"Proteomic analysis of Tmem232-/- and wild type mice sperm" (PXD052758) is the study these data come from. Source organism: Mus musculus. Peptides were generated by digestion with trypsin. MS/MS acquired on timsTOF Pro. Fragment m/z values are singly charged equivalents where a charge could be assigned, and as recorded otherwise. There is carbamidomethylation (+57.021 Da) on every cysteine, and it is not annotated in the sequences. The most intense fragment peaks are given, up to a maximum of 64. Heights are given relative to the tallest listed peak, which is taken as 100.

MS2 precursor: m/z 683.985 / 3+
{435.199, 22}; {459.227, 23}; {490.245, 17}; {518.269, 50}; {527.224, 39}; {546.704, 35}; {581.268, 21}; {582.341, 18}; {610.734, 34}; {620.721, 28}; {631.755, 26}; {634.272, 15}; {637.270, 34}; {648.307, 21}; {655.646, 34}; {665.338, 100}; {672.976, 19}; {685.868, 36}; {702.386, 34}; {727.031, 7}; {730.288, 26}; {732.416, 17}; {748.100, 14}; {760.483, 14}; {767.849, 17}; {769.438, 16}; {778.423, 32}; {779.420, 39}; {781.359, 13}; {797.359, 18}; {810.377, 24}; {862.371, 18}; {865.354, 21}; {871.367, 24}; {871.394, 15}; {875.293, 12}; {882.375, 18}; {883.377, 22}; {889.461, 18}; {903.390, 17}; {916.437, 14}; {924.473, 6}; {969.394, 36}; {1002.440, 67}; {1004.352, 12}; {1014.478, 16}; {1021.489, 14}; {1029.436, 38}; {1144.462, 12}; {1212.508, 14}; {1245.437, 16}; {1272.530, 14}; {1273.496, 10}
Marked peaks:
518.269	y4
648.307	y5-NH3
665.338	y5
778.423	y6
865.354	b7-NH3
882.375	b7
889.461	y7-NH3
1029.436	b8
1144.462	b9
1272.530	b10
Proposed sequence: SWNHLEDFDQIFWGQK (fairly high, 90%)
Formula: C96H128N24O27 | Calculated mass: 2048.9381 Da | Explained intensity: 25% | Neutral mass: 2048.933 Da | Order not shown by the fragments: S1-D7, W13-K16